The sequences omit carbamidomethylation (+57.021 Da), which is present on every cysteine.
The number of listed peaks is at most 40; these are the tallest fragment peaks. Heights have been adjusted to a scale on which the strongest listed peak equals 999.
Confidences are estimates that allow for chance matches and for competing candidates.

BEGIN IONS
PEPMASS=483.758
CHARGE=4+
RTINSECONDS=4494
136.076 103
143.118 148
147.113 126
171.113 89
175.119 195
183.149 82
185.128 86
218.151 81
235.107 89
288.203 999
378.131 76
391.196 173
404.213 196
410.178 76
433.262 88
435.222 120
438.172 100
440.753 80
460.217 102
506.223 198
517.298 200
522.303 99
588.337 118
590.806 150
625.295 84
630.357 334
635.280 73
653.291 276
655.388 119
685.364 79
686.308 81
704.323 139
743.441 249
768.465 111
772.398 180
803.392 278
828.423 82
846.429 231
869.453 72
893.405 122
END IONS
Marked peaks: y1 (147.113), y2 (218.151), a2 (235.107), b3 (391.196), y4 (404.213), y5 (517.298), y6 (588.337), b6-H2O (686.308), b6 (704.323), b7 (803.392), y10-H2O (828.423), y10 (846.429)
Rank 1: DFKPDTVIAVGGGSALDAAK (90%)
Theoretical neutral mass: 1931.0000 Da; From protein: Aldehyde-alcohol dehydrogenase (adhE, A0AAX1K2M4); Species: Streptococcus mutans; Order not shown by the fragments: D1-K3, P4-T6, I8-V10, G11-S14, D17-A18

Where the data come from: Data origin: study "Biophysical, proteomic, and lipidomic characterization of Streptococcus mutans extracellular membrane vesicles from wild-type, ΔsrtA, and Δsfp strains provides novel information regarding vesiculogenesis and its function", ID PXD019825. Sample from Streptococcus mutans serotype C. The sample: material: cytoplasmic membrane; medium: Terleckyj defined medium; genotype: srtA deletion. Proteolysis was carried out with trypsin. Instrument for these spectra: Q Exactive HF.